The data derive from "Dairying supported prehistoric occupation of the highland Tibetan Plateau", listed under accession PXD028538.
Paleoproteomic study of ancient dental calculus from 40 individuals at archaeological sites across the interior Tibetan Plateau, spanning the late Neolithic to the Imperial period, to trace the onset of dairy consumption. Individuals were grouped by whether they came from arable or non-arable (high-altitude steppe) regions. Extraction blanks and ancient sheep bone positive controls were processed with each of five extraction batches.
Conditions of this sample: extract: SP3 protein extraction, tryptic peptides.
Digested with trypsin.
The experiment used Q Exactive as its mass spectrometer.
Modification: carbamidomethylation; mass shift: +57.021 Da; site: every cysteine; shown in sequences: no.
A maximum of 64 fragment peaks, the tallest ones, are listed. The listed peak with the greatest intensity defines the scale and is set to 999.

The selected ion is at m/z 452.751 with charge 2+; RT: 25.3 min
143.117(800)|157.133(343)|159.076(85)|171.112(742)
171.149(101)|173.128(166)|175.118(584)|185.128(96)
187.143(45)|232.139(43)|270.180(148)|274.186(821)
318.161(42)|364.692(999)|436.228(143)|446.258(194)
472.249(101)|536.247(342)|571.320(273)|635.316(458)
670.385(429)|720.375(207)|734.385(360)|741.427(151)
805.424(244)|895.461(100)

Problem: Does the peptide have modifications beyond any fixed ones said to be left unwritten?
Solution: Yes. Reportable: oxidation on M5.

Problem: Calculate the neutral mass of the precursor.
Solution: 903.487 Da [(m/z − 1.00728) × 2].

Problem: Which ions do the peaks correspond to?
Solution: 274.186: y2; 143.117: a2; 171.112: b2; 175.118: y1; 635.316: y5; 670.385: y6-CH4SO; 734.385: y6; 536.247: y4; 571.320: y5-CH4SO; 805.424: y7; 741.427: y7-CH4SO; 270.180: b3; 472.249: y4-CH4SO; 318.161: y5^2

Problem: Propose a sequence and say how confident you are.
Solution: VAVVM(+15.99)DVR (confidence 99%)

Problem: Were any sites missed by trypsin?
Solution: No.

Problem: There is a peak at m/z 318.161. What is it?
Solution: The peak at m/z 318.161 is y5^2: the last 5 residues (VMDVR), charge 2+.

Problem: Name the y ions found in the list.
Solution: y1, y2, y4, y5, y6 and y7.

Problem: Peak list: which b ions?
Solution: b2 and b3.